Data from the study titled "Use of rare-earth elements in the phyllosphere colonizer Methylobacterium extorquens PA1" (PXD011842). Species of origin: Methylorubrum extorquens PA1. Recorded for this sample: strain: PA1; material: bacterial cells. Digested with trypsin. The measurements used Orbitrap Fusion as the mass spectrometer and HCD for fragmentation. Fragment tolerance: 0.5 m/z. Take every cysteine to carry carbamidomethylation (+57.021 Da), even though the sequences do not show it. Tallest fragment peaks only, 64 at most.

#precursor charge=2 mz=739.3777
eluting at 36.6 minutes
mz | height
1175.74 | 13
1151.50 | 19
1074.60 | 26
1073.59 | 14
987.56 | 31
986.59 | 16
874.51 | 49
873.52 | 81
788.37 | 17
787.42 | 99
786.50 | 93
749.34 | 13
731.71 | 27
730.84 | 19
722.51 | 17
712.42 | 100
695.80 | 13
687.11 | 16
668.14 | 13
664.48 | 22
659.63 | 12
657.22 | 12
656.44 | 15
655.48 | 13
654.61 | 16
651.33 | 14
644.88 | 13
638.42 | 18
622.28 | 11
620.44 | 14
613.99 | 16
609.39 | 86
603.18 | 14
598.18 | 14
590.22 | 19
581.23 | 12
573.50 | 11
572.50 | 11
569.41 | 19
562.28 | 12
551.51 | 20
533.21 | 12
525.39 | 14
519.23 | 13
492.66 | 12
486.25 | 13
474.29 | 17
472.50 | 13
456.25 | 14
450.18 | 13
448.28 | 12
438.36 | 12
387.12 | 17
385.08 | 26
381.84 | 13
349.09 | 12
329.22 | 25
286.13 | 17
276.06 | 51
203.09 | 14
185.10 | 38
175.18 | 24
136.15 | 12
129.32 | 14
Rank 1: TTTTSLSPVAAGDTR, probability 0.99
Molecular formula: C60H104N18O25
Mass error: -0.8 ppm
Share of listed intensity explained: 32%
Backbone bonds with an ion: 8 of 14
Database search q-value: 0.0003
Observed mass: 1476.741 Da
Ion assignments: [(175.18, "y1 or a2"), (185.10, "b2-18"), (203.09, "b2"), (276.06, "a3 or y2"), (286.13, "b3-18"), (448.28, "y4"), (474.29, "b5-18"), (519.23, "y5"), (590.22, "y6"), (638.42, "y13^2"), (786.50, "y8"), (873.52, "y9"), (874.51, "y9 M+1"), (986.59, "y10"), (1073.59, "y11")]